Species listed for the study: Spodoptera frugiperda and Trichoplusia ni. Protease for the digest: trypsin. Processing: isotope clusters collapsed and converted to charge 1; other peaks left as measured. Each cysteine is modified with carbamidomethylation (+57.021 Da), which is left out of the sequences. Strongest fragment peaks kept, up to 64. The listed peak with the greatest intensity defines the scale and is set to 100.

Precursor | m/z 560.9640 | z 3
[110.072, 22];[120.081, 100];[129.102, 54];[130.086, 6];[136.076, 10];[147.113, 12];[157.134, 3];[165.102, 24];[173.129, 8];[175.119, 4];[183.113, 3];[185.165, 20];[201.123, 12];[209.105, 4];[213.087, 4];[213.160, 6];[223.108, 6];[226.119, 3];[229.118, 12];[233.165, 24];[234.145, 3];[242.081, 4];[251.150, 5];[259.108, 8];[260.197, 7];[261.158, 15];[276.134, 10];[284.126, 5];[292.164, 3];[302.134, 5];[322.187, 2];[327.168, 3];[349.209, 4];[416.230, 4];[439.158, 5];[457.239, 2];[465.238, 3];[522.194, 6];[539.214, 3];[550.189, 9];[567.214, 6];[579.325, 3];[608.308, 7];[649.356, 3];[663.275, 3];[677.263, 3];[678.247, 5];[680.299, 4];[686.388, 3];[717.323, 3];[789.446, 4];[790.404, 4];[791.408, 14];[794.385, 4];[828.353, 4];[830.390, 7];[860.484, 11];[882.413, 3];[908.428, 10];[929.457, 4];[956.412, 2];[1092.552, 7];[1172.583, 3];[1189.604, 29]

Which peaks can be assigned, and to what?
[(147.113, "y1"), (261.158, "y2"), (882.413, "y7"), (1092.552, "y9"), (1189.604, "y10"), (201.123, "b2"), (686.388, "b6"), (129.102, "y1-H2O"), (130.086, "y1-NH3"), (457.239, "y4-NH3"), (1172.583, "y10-NH3"), (183.113, "b2-H2O"), (173.129, "a2"), (120.081, "immonium F"), (136.076, "immonium Y")]

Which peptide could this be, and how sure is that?
1) ISYKPPICTFNVNK | 99%

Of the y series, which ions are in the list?
y1, y2, y7, y9 and y10.